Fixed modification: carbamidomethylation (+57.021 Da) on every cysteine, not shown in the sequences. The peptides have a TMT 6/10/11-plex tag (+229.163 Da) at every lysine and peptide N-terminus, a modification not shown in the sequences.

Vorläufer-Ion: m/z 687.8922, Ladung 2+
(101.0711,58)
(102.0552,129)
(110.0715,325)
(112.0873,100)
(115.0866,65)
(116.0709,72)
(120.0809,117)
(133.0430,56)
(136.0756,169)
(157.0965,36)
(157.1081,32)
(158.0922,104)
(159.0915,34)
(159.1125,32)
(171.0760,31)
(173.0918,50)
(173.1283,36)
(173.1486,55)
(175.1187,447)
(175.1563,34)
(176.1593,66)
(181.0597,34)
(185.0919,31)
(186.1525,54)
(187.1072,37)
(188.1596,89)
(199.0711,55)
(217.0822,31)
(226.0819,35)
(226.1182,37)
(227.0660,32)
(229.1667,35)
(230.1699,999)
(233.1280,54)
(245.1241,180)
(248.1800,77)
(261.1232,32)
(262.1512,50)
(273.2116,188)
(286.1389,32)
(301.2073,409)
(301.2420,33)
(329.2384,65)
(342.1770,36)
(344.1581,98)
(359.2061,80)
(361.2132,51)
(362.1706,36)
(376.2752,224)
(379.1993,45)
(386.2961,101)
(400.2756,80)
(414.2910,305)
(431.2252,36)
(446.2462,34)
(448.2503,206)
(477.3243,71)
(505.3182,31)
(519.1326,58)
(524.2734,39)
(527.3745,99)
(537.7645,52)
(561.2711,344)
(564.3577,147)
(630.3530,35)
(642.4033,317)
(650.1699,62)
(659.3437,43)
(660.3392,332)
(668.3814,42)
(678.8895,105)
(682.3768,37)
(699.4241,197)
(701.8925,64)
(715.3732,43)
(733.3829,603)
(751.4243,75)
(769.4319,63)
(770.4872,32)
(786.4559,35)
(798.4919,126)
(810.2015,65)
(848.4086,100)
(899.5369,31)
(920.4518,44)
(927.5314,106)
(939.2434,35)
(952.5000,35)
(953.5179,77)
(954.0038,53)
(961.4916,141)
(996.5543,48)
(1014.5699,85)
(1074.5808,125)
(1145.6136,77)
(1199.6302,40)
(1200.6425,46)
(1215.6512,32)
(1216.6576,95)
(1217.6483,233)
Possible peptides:
1) AIIDGVESVSR (confidence 0.99)
Modified residues: only the fixed ones; Chemical formula: C56[13C]4H104N15[15N]O20; Error: -1.4 ppm; Bonds covered: 10 of 10; Measured neutral mass: 1373.770 Da
Fragment ions: 102.0552 E immonium | 112.0873 R-NH3 immonium | 157.0965 internal-GV | 157.1081 y1-H2O | 158.0922 y1-NH3 | 159.1125 internal-SV-CO | 175.1187 y1 | 187.1072 internal-SV | 199.0711 internal-ES-H2O | 217.0822 internal-ES | 230.1699 whole tag | 245.1241 y2-NH3 | 262.1512 y2 | 273.2116 a1 | 286.1389 internal-IDG | 301.2073 b1 | 386.2961 a2 | 414.2910 b2 | 431.2252 y4-NH3 | 448.2503 y4 | 527.3745 b3 | 642.4033 b4 | 678.8895 precursor-H2O 2+ | 699.4241 b5 | 715.3732 y7-H2O | 733.3829 y7 | 798.4919 b6 | 848.4086 y8 | 899.5369 a7 | 927.5314 b7 | 961.4916 y9 | 996.5543 b8-H2O | 1014.5699 b8 | 1074.5808 y10

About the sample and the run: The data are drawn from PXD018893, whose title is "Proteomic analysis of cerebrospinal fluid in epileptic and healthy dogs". The sample analysed here came from Canis lupus familiaris. Enzyme used for proteolysis: trypsin. The data come from Q Exactive Plus.